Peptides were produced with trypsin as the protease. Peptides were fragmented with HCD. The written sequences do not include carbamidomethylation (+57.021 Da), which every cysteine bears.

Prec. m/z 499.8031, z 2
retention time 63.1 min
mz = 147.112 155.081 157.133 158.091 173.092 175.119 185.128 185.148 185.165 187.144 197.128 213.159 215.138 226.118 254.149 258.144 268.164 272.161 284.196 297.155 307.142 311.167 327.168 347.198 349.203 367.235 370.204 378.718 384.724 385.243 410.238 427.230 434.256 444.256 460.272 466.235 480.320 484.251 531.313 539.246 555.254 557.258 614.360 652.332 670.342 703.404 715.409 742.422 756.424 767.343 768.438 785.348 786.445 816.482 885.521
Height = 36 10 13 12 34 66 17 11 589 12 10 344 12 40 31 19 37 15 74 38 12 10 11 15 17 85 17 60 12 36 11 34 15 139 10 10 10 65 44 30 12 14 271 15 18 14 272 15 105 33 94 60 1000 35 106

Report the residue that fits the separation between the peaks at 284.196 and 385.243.
The gap amounts to 101.047; the matching residue is threonine (T) at residue mass 101.048.

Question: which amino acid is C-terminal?
R, that is, arginine.

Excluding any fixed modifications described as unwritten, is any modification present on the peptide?
No reportable modification.

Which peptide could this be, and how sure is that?
IVATIGPATR 0.99

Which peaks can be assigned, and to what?
155.081,GP internal
158.091,y1-NH3
173.092,AT internal
175.119,y1
185.165,a2
187.144,TI-CO internal
197.128,TI-H2O internal
213.159,b2
215.138,TI internal
226.118,GPA internal
254.149,VAT-H2O internal
268.164,IGP internal
272.161,VAT internal
284.196,b3
327.168,GPAT internal
347.198,y3
349.203,y7-H2O^2
367.235,b4-H2O
384.724,y8-H2O^2
385.243,b4
427.230,y4-NH3
434.256,y9-H2O^2
444.256,y4
480.320,b5-H2O
484.251,y5-NH3
614.360,y6
715.409,y7
768.438,y8-H2O
786.445,y8
885.521,y9

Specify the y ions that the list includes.
y1, y3, y4, y6, y7, y8 and y9.

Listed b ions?
b2, b3 and b4.

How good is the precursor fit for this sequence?
Calculated m/z 499.8033 implies an error of -0.4 ppm.